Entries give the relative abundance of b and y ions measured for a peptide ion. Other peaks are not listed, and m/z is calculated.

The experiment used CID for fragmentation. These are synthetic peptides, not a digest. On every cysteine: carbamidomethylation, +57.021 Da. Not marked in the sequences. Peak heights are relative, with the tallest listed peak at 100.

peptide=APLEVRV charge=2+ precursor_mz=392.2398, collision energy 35
• 169.097[11] (b2)
• 274.187[3] (y2)
• 282.181[4] (b3)
• 308.195[13] (y5++)
• 333.700[13] (b6++)
• 356.721[100] (y6++)
• 373.256[16] (y3)
• 411.224[5] (b4)
• 502.298[24] (y4)
• 510.292[1] (b5)
• 615.382[39] (y5)
• 712.435[2] (y6)

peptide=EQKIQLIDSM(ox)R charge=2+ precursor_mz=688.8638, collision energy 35
• 258.108[10] (b2)
• 314.177[6] (b5++)
• 322.154[6] (y2)
• 370.719[6] (b6++)
• 375.694[6] (y6++)
• 386.203[6] (b3)
• 409.186[87] (y3)
• 427.261[10] (b7++)
• 439.724[6] (y7++)
• 484.774[10] (b8++)
• 496.266[3] (y8++)
• 499.287[32] (b4)
• 524.213[77] (y4)
• 528.290[19] (b9++)
• 560.313[100] (y9++)
• 601.808[13] (b10++)
• 624.342[58] (y10++)
• 627.346[23] (b5)
• 637.297[71] (y5)
• 740.430[10] (b6)
• 750.381[45] (y6)
• 853.514[10] (b7)
• 878.440[87] (y7)
• 968.541[39] (b8)
• 991.524[58] (y8)
• 1055.573[3] (b9)
• 1119.619[16] (y9)
• 1202.609[6] (b10)

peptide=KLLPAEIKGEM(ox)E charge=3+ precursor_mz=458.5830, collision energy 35
• 148.060[9] (y1)
• 226.665[2] (b4++)
• 242.186[3] (b2)
• 262.184[3] (b5++)
• 295.096[4] (y2)
• 326.705[10] (b6++)
• 355.270[12] (b3)
• 361.673[9] (y6++)
• 383.247[5] (b7++)
• 426.194[3] (y7++)
• 447.295[26] (b8++)
• 452.323[1] (b4)
• 461.713[2] (y8++)
• 475.805[1] (b9++)
• 481.160[15] (y4)
• 510.239[2] (y9++)
• 523.360[11] (b5)
• 540.327[13] (b10++)
• 609.255[14] (y5)
• 613.844[100] (b11++)
• 623.323[2] (y11++)
• 652.403[22] (b6)
• 722.339[8] (y6)
• 765.487[12] (b7)
• 851.382[1] (y7)

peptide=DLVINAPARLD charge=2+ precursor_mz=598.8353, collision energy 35
• 229.118[25] (b2)
• 247.129[7] (y2)
• 328.187[55] (b3)
• 403.230[7] (y3)
• 435.246[6] (y8++)
• 441.271[29] (b4)
• 474.267[2] (y4)
• 475.775[21] (b9++)
• 484.780[22] (y9++)
• 532.317[34] (b10++)
• 541.322[2] (y10++)
• 555.314[15] (b5)
• 571.320[100] (y5)
• 626.351[51] (b6)
• 642.357[38] (y6)
• 723.404[1] (b7)
• 756.400[96] (y7)
• 794.441[3] (b8)
• 869.484[74] (y8)
• 950.542[22] (b9)
• 968.552[10] (y9)

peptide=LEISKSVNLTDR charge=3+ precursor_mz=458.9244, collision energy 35
• 175.119[1] (y1)
• 243.134[31] (b2)
• 356.218[3] (b3)
• 391.194[5] (y3)
• 436.248[1] (b8++)
• 466.762[2] (y8++)
• 504.278[3] (y4)
• 510.278[17] (y9++)
• 566.820[100] (y10++)
• 618.321[3] (y5)
• 631.341[22] (y11++)
• 804.421[2] (y7)